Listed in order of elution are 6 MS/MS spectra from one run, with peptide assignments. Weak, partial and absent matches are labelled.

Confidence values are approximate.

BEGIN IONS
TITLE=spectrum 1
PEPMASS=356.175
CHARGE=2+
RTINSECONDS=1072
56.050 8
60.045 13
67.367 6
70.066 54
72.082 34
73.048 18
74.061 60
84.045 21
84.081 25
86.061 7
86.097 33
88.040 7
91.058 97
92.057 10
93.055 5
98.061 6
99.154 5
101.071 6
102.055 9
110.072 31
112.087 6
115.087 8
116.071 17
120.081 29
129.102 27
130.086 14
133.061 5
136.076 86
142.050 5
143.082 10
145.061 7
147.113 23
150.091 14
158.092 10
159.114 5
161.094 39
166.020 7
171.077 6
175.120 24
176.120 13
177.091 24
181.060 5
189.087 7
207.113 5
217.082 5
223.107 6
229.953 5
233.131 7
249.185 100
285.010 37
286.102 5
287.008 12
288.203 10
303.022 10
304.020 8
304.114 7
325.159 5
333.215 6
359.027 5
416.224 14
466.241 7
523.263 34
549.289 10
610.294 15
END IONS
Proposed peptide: TSGGSFR
ID confidence: 60%
What each peak is: 74.061 [a1] | 161.094 [a2] | 523.263 [y5] | 120.081 [imm F] | 175.120 [y1] | 610.294 [y6] | 60.045 [imm S] | 158.092 [y1-NH3] | 189.087 [b2] | 466.241 [y4] | 171.077 [b2-H2O] | 112.087 [imm R-NH3]

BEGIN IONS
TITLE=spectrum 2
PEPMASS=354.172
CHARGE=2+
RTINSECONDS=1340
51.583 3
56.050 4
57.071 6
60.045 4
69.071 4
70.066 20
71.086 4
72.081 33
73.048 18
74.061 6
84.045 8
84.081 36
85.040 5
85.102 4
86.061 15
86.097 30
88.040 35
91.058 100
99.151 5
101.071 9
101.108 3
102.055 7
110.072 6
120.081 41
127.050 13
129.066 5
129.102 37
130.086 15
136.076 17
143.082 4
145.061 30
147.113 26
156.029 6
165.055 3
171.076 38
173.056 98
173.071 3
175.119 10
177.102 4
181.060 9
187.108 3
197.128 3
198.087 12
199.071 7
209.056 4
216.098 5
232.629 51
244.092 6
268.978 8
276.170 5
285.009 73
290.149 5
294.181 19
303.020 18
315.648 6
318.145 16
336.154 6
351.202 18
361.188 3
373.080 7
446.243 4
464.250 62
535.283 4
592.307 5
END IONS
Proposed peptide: DGAP[Oxidation]GFK
ID confidence: 90%
What each peak is: 173.056 [b2] | 464.250 [y4] | 232.629 [y4^2] | 120.081 [imm F] | 171.076 [int P[Oxidation]G] | 129.102 [y1-H2O] | 84.081 [imm K-NH3] | 88.040 [a1] | 145.061 [a2] | 147.113 [y1] | 70.066 [imm P] | 294.181 [y2] | 351.202 [y3] | 318.145 [int P[Oxidation]GF] | 130.086 [y1-NH3] | 101.071 [int GA-CO] | 244.092 [b3] | 216.098 [a3] | 592.307 [y6] | 129.066 [int GA] | 276.170 [y2-H2O] | 143.082 [int P[Oxidation]G-CO] | 535.283 [y5] | 101.108 [imm K]

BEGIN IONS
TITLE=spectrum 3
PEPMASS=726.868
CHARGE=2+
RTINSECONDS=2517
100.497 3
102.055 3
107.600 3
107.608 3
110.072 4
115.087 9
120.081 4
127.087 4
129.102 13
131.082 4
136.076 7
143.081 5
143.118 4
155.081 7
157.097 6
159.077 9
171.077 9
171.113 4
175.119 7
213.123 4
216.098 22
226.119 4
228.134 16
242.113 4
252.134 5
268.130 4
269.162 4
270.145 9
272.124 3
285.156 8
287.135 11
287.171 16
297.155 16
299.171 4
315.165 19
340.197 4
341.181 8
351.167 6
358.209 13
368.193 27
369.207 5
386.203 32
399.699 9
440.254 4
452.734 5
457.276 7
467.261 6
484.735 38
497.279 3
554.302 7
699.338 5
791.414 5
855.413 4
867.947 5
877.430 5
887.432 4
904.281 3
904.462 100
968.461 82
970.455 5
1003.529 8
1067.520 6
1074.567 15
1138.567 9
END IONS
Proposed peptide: SAGVAVP[Oxidation]GPM[Oxidation]GPAGPR
ID confidence: 80%
Other candidates: SAGVAVP[Oxidation]GP[Oxidation]MGPAGPR (confidence 10%)
The doubt is over which residue is modified.
What each peak is for the first candidate: 904.462 [y10-CH4SO] | 968.461 [y10] | 484.735 [y10^2] | 386.203 [b5] | 368.193 [b5-H2O] | 216.098 [b3] | 315.165 [b4] | 228.134 [int AGV] | 287.171 [a4] | 297.155 [b4-H2O] | 1074.567 [y12-CH4SO] | 129.102 [int GV-CO] | 358.209 [a5] | 1138.567 [y12] | 171.077 [int P[Oxidation]G] | 270.145 [int VP[Oxidation]G] | 399.699 [y8^2] | 159.077 [b2] | 1003.529 [y11-CH4SO] | 341.181 [int AVP[Oxidation]G] | 155.081 [int GP] | 175.119 [y1] | 554.302 [y6] | 157.097 [int GV] | 1067.520 [y11] | 467.261 [b6-H2O] | 791.414 [y9-CH4SO] | 143.081 [int P[Oxidation]G-CO] | 452.734 [y10-CH4SO^2] | 131.082 [a2] | 127.087 [int GP-CO] | 855.413 [y9] | 143.118 [int VA-CO] | 171.113 [int VA] | 226.119 [int GPA] | 268.130 [int P[Oxidation]GP] | 299.171 [int AGVA] | 213.123 [int VP[Oxidation]] | 497.279 [y5]

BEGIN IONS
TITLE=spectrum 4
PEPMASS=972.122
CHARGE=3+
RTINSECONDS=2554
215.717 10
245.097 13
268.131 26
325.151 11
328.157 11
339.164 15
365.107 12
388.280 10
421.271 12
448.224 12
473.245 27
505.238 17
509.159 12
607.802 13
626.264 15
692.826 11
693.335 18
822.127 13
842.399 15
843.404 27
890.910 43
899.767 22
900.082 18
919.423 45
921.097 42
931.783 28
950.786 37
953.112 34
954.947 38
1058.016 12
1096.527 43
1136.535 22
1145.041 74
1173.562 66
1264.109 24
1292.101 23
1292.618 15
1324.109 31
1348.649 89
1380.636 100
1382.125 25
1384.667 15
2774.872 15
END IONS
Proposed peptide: GPP[Oxidation]GPM[Oxidation]GPP[Oxidation]GLAGPP[Oxidation]GEAGREGAP[Oxidation]GAEGAP[Oxidation]GR
ID confidence: 25%
Other candidates: GPP[Oxidation]GP[Oxidation]MGPP[Oxidation]GLAGPP[Oxidation]GEAGREGAP[Oxidation]GAEGAP[Oxidation]GR (confidence 10%)
The doubt is over which residue is modified.
What each peak is for the first candidate: 1380.636 [y30^2] | 1145.041 [y25^2] | 1173.562 [y26^2] | 919.423 [y20^2] | 1096.527 [y24^2] | 890.910 [y19^2] | 954.947 [y21^2] | 950.786 [parent-CH4SO^3] | 953.112 [y31^3] | 1324.109 [y29^2] | 473.245 [y5] | 843.404 [y9] | 268.131 [b3] | 1136.535 [y25-NH3^2] | 1384.667 [y15] | 842.399 [y18^2] | 339.164 [int AGPP[Oxidation]] | 626.264 [b7] | 245.097 [int PM[Oxidation]] | 692.826 [y15^2] | 325.151 [b4] | 328.157 [y3-NH3]

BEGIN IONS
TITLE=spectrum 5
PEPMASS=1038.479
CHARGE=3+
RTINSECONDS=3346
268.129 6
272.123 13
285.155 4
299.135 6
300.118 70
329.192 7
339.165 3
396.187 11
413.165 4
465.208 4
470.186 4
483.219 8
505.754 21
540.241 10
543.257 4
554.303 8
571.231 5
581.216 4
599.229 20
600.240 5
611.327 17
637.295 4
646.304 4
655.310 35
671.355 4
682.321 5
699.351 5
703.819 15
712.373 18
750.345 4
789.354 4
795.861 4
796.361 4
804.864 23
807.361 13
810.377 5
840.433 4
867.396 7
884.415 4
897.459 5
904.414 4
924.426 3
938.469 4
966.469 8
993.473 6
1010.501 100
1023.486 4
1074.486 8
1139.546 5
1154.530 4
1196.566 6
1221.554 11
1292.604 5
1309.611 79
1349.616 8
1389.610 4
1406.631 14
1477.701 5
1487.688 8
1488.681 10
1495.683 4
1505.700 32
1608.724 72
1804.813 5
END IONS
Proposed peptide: GPP[Oxidation]GASGPP[Oxidation]GPP[Oxidation]GFQGVP[Oxidation]GEP[Oxidation]GEP[Oxidation]GQTGPQGPR
ID confidence: 70%
What each peak is: 1010.501 [y10] | 1309.611 [y13] | 1608.724 [y16] | 300.118 [int P[Oxidation]GE] | 655.310 [y13^2] | 1505.700 [b17] | 804.864 [y16^2] | 505.754 [y10^2] | 599.229 [int P[Oxidation]GEP[Oxidation]GE] | 712.373 [y7] | 611.327 [y6] | 1406.631 [b16] | 807.361 [b10] | 396.187 [b5] | 1221.554 [b14] | 540.241 [b7] | 1488.681 [b17-NH3] | 1487.688 [b17-H2O] | 1074.486 [b13] | 483.219 [b6] | 554.303 [y5] | 1349.616 [b15] | 329.192 [y3] | 299.135 [int P[Oxidation]GQ] | 1196.566 [y12] | 268.129 [b3] | 993.473 [y10-NH3] | 897.459 [y9] | 1804.813 [b20] | 1477.701 [a17] | 1139.546 [y11] | 1495.683 [y15] | 904.414 [b11] | 796.361 [y16-H2O^2+i] | 465.208 [b6-H2O] | 1389.610 [b16-NH3] | 413.165 [int P[Oxidation]GEP[Oxidation]] | 789.354 [b10-H2O] | 470.186 [int P[Oxidation]GEP[Oxidation]G] | 285.155 [int QGV] | 646.304 [y13-H2O^2] | 750.345 [b9] | 795.861 [y16-H2O^2] | 840.433 [y8] | 637.295 [b8] | 543.257 [int PP[Oxidation]GFQ] | 339.165 [int PP[Oxidation]GA]

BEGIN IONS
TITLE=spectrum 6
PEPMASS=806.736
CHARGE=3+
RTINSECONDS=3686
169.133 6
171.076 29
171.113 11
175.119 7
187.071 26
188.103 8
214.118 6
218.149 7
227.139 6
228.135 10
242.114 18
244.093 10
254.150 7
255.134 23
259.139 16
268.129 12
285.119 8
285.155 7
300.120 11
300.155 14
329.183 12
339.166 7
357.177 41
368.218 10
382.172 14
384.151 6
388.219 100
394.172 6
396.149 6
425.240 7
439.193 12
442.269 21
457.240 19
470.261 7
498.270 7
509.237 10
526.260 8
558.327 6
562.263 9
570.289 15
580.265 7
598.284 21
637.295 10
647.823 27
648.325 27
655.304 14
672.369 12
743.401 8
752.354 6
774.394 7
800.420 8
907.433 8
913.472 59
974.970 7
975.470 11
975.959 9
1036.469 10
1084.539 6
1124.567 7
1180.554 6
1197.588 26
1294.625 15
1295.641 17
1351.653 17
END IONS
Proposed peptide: GEIGLP[Oxidation]GSSGPVGPP[Oxidation]GNP[Oxidation]GANGLP[Oxidation]GAK
ID confidence: 70%
What each peak is: 388.219 [y4] | 913.472 [y10] | 357.177 [b4] | 171.076 [int P[Oxidation]G] | 648.325 [y14^2+i] | 647.823 [y14^2] | 187.071 [b2] | 1197.588 [y13] | 442.269 [a5] | 457.240 [y10^2] | 242.114 [int SGP] | 1351.653 [y15] | 1294.625 [y14] | 382.172 [int PP[Oxidation]GN] | 300.155 [b3] | 672.369 [y7] | 268.129 [int GPP[Oxidation]] | 329.183 [a4] | 171.113 [int IG] | 975.470 [y22^2+i] | 800.420 [y9] | 526.260 [int P[Oxidation]GANGL] | 285.119 [int P[Oxidation]GN] | 743.401 [y8] | 339.166 [b4-H2O] | 218.149 [y2] | 1124.567 [b13] | 254.150 [int GPV] | 774.394 [y17^2] | 974.970 [y22^2] | 285.155 [int NGL] | 470.261 [b5] | 1180.554 [y13-NH3] | 1084.539 [y12] | 558.327 [y6] | 227.139 [int LP[Oxidation]]

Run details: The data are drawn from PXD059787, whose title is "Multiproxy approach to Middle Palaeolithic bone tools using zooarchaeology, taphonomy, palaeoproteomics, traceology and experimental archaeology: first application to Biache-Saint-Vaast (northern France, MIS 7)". Enzymatic digestion was performed using trypsin. Method used for fragmentation: HCD.